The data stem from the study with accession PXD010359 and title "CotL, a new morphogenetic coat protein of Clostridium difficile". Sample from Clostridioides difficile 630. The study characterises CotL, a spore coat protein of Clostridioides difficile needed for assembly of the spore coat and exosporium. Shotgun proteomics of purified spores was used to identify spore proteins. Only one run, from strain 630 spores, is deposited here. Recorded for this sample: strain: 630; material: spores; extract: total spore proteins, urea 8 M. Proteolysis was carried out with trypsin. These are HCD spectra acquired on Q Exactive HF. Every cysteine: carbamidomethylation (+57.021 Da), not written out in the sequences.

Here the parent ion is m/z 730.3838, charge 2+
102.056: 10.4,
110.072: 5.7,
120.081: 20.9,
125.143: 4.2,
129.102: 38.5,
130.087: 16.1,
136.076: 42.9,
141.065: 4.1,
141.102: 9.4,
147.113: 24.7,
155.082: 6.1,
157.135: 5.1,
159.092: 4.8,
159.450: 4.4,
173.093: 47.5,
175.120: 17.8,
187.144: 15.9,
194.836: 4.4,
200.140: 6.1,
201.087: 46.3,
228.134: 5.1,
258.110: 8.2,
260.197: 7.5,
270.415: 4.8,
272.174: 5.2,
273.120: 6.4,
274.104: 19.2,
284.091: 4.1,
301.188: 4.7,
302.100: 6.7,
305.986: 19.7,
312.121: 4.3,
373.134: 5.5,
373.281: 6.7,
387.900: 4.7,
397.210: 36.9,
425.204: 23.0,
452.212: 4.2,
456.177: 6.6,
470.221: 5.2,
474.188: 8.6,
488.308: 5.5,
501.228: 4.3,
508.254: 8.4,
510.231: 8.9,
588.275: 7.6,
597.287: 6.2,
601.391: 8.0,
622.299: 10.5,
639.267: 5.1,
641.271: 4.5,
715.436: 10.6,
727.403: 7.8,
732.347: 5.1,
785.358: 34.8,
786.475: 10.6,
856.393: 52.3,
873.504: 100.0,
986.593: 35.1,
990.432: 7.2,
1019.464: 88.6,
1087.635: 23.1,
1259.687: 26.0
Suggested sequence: AEGDTISANLDLLK
P(correct): 0.99
Modified residues: none | Formula: C62H106N16O24 | Backbone bonds with an ion: 12 of 13 | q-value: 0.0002 | Protein's organism: Clostridioides difficile | Order not shown by the fragments: A1-E2
Peak assignments:
873.504 y(8)
173.093 a(2)
201.087 b(2)
129.102 y(1)-H2O
986.593 y(9)
1259.687 y(12)
147.113 y(1)
1087.635 y(10)
274.104 int GDT
130.087 y(1)-NH3
715.436 y(6)
786.475 y(7)
102.056 imm. E
474.188 b(5)
258.110 b(3)
601.391 y(5)
260.197 y(2)
373.281 y(3)
302.100 int EGD
456.177 b(5)-H2O
273.120 int SAN
488.308 y(4)
373.134 b(4)